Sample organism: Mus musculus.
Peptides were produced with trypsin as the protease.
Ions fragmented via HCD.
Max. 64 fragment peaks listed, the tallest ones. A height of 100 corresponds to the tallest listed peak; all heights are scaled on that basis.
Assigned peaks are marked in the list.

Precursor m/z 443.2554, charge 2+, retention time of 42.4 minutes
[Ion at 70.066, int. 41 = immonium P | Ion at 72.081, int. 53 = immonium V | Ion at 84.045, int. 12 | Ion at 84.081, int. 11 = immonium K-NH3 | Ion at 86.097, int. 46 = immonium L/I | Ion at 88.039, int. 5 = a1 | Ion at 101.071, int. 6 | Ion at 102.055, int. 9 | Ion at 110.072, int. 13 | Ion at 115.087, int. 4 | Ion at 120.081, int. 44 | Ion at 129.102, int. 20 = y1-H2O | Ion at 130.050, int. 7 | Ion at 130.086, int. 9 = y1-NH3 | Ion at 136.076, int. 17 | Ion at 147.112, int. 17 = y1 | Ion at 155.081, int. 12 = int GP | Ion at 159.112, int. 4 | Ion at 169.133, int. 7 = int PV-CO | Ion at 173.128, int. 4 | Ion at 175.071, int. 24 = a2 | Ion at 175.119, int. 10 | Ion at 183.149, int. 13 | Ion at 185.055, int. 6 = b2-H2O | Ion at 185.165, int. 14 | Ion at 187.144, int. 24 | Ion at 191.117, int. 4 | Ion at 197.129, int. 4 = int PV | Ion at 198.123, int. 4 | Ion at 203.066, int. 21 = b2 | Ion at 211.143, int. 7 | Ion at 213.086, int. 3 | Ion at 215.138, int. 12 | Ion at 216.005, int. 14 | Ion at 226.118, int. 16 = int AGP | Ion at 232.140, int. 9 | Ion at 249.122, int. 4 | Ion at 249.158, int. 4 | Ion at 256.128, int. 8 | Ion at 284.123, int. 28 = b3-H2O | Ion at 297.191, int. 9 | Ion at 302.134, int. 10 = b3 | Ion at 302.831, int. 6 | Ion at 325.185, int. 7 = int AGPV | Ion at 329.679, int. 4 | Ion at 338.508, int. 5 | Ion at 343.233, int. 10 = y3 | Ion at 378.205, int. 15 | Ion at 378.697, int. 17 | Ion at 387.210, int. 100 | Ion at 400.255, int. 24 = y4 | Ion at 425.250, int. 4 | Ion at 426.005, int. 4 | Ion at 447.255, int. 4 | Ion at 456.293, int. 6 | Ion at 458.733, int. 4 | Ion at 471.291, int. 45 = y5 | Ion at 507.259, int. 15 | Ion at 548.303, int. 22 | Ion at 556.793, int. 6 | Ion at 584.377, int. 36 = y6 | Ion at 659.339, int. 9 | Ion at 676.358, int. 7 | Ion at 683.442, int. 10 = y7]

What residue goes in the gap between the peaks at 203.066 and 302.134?
They sit 99.068 apart, and that matches valine (V) (residue mass 99.068).

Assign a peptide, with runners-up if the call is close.
DSVIAGPVK
How sure: confident

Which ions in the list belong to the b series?
b2 and b3.

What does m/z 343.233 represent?
mz=343.233; ion=y3; description=the last 3 residues (PVK), charge 1+

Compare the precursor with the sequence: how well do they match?
The deviation from the calculated m/z of 443.2556 is -0.5 ppm.